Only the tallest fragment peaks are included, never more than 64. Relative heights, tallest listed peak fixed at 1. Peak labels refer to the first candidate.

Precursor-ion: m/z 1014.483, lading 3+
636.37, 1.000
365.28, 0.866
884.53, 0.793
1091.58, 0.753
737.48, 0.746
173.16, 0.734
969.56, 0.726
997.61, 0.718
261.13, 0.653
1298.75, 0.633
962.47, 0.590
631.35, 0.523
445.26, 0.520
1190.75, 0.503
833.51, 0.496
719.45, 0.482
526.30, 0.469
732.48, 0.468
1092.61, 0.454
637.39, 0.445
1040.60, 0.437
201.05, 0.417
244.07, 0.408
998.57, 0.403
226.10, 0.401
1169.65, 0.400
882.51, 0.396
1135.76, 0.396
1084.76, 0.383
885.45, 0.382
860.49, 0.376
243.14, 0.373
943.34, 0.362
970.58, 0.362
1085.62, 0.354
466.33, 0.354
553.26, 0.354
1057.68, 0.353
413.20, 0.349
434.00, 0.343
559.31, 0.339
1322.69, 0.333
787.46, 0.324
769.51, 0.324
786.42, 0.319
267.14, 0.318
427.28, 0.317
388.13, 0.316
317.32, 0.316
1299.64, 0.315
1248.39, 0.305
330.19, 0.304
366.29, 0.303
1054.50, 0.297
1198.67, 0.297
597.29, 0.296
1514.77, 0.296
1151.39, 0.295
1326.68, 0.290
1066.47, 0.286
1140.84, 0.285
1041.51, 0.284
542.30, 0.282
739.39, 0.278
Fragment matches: {"317.32": "y3", "445.26": "y4", "631.35": "y5", "732.48": "y6", "833.51": "y7", "962.47": "y8", "1091.58": "y9", "1190.75": "y10", "553.26": "b4", "739.39": "b13++", "860.49": "b15++", "1298.75": "b22++", "427.28": "y4-H2O", "267.14": "a2", "1092.61": "y9 iso1"}
Leading candidate: FFEEVNDPAKNDALEMVEETTWQGLK isolated at M+1 [90%]
PTMs: none
Matched intensity: 25%
Backbone bonds with an ion: 11 of 25
Species: Homo sapiens
Observed mass: 3040.427 Da (M+1 peak)
Order not fixed by the main ion series: F1-E4, V5-A13, L14-E15, G24-K26

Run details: The sample was taken from Homo sapiens. Experimental condition: material: skeletal muscle biopsy; clinical group: healthy (no neuromuscular disorder); extract: whole tissue protein lysate, tryptic digest. Digest: trypsin. The mass spectrometer used was Orbitrap Fusion Lumos, with HCD as the fragmentation method. The fragment scans are low resolution (about ±0.5 m/z).